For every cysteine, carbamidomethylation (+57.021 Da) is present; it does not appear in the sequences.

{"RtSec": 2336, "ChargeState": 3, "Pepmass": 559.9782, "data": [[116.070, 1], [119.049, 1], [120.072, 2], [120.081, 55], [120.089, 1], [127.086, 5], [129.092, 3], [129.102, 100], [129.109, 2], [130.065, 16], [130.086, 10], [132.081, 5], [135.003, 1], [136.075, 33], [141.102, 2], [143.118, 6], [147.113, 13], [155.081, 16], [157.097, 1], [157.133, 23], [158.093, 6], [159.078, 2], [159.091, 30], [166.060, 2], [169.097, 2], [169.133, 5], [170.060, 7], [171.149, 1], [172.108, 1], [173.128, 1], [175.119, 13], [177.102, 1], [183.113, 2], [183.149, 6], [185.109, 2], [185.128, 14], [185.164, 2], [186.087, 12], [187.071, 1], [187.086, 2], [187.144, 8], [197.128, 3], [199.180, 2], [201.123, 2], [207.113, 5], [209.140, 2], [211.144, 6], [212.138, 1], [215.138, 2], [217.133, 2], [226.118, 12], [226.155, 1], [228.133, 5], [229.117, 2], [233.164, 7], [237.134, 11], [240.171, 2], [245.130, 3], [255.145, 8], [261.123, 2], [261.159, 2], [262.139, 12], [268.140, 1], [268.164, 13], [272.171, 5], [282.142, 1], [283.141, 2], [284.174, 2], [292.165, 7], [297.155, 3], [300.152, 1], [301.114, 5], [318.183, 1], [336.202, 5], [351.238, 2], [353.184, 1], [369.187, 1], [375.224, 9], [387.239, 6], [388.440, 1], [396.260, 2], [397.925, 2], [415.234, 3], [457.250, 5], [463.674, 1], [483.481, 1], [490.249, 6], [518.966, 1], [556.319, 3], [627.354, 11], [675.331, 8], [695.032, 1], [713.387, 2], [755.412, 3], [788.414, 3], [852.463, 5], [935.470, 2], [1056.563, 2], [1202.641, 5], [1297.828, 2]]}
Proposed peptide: IAYKPGLFLNADLDK
Confidence: 99%
Modified residues: none
Formula: C79H124N18O22
Calculated monoisotopic mass: 1676.9138 Da
Mass error: -0.6 ppm
Matched intensity: 49%
Backbone bonds with an ion: 8 of 14
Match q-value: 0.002
From protein: Phosphatidylserine decarboxylase proenzyme (psd, A0ABX6EMZ2)
Observed mass: 1676.913 Da
Annotated peaks: imm F (120.081) | y1-H2O+ (129.102) | y1-NH3+ (130.086) | imm Y (136.075) | y1+ (147.113) | a2+ (157.133) | b2+ (185.128) | y2+ (262.139) | internal PGL (268.164) | internal NAD (301.114) | internal GLF (318.183) | y3+ (375.224) | internal KPGL (396.260) | internal PGLF (415.234) | y4+ (490.249) | y6+ (675.331) | y7+ (788.414) | y11+ (1202.641)

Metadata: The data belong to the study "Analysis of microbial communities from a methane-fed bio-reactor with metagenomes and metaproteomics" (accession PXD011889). Sample conditions: organism: bioreactor microbial community (Methylocystis, Pseudoxanthomonas, Meiothermus); treatment: methane with selenate as electron acceptor. The peptides come from proteins digested with trypsin. Fragmentation: HCD; instrument: Q Exactive Plus.